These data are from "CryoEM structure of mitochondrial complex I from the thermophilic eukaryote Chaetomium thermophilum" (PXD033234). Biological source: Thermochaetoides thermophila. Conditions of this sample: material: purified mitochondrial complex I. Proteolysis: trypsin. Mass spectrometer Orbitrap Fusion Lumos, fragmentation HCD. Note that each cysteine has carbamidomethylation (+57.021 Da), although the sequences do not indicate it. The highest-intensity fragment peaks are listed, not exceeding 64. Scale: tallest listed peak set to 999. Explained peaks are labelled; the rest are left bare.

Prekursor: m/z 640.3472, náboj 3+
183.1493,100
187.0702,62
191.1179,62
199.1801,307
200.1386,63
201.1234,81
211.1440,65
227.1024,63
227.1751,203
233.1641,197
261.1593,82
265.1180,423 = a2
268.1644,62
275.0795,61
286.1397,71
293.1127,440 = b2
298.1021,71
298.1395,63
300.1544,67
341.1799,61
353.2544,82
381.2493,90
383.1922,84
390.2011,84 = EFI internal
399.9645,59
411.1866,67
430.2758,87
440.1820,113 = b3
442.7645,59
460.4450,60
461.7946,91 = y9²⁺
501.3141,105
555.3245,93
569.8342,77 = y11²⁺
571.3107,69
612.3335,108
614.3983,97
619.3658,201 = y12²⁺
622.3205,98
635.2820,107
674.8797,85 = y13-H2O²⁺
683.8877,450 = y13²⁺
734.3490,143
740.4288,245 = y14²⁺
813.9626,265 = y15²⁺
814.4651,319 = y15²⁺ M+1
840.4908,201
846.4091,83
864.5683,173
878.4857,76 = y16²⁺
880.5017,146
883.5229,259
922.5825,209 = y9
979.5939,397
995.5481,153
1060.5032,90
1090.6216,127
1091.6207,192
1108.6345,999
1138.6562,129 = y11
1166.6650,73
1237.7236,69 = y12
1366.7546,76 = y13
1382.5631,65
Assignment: YEFIEVSEPRPGVGLVK [0.90]
Modifications: none
Mass error: -0.1 ppm
Explained intensity: 35%
Bonds covered: 7 of 16
Protein: Probable enoyl-CoA hydratase, mitochondrial (CTHT_0070770, G0SFG9)
Taxon: Chaetomium thermophilum
Neutral mass: 1918.020 Da
Cleavage: one end was not made by the enzyme
Order taken from the database: S7-E8, P9-K17